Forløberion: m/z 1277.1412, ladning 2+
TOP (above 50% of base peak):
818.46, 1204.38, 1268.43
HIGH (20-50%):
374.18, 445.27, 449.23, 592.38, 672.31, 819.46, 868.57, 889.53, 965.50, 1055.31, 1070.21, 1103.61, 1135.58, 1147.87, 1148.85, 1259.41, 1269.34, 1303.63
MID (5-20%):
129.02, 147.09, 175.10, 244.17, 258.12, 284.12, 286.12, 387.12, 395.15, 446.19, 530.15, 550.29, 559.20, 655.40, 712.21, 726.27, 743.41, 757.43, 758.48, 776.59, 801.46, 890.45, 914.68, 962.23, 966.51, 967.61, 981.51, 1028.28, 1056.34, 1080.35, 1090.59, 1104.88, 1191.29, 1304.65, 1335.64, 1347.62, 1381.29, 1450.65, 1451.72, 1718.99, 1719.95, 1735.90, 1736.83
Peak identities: 129.02 y1-H2O+, 147.09 y1+, 258.12 b2+, 374.18 y3+, 395.15 b3+, 445.27 y4+, 446.19 y4+ M+1, 592.38 y5+, 757.43 y14-H2O++, 776.59 b14++, 801.46 y7-NH3+, 818.46 y7+, 819.46 y7+ M+1, 868.57 b16++, 889.53 y8+, 890.45 y8+ M+1, 965.50 b8+, 966.51 b8+ M+1, 981.51 b18++, 1080.35 y20++, 1090.59 b20++, 1103.61 y10+, 1135.58 b10+, 1148.85 y21++, 1204.38 b22++, 1268.43 prec-H2O++, 1335.64 b12+, 1347.62 y12+, 1450.65 b13+, 1451.72 b13+ M+1, 1735.90 b16+, 1736.83 b16+ M+1
Leading candidate: WAHAVREDGLAEDTLAPEFANLK (99%)
PTMs: none | Chemical formula: C114H173N31O36 | Backbone bonds with an ion: 14 of 22 | Observed mass: 2552.268 Da | Residues the ladder does not order: W1-A2, A4-D8, G9-L10, P17-E18, N21-L22

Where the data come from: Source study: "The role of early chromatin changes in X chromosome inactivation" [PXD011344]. Sample: Mus musculus. The sample: strain: TX1072 female embryonic stem cell line or derived clone; material: embryonic stem cell nuclear extract; extract: anti-FLAG immunoprecipitation, on-bead digest. The proteins were cleaved with trypsin. Tandem mass spectra were obtained on Orbitrap Fusion by means of HCD fragmentation. MS2 resolution: low (0.5 m/z tolerance).